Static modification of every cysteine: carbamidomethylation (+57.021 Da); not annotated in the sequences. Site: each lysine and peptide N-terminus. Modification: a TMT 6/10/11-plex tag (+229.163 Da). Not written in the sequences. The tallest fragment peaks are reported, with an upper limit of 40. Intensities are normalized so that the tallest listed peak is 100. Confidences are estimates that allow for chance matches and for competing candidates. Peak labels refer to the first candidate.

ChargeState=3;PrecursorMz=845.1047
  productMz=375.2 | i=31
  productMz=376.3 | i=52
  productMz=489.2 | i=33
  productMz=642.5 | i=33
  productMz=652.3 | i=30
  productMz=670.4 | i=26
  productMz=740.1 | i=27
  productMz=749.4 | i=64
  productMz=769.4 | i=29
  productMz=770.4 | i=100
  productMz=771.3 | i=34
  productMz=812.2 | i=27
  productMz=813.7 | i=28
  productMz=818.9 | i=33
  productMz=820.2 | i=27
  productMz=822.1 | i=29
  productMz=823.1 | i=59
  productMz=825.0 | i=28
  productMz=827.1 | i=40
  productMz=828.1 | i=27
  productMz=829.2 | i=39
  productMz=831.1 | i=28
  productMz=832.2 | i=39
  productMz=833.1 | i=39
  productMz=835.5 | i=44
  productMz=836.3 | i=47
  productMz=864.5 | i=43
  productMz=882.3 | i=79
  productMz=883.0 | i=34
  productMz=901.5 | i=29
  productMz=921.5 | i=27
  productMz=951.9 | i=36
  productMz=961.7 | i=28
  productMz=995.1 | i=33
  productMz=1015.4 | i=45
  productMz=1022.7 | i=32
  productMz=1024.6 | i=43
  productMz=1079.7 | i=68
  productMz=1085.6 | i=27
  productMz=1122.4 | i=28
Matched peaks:
y1 +K 376.3
y2 +I 489.2
y3 +Y 652.3
y4 +P 749.4
y4++ 375.2
y5 +D 864.5
y6 +C 1024.6
y13++ 882.3
b4 642.5
b5 +Q 770.4
b10++ 670.4
b13++ +GLC 835.5
b17++ 1079.7
y12-H2O++ 825.0
b5 M+1 771.3
Top candidate: GLELQPQDNN[Deamidated]GLCDPYIK
Confidence: 0.65
Alternatives: GLELQPQ[Deamidated]DNNGLCDPYIK (0.15); GLELQPQDN[Deamidated]NGLCDPYIK (0.10)
Localization is not certain.
Source protein: Myoferlin (MYOF, Q9NZM1); Residues: 1562-1579; Observed mass: 2532.292 Da

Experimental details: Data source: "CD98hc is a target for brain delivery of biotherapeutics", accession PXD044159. Species of origin: Homo sapiens. The proteins underwent trypsin digestion. Which instrument and fragmentation? Orbitrap Fusion and CID. Low-resolution MS/MS; allow 0.5 m/z on fragment masses.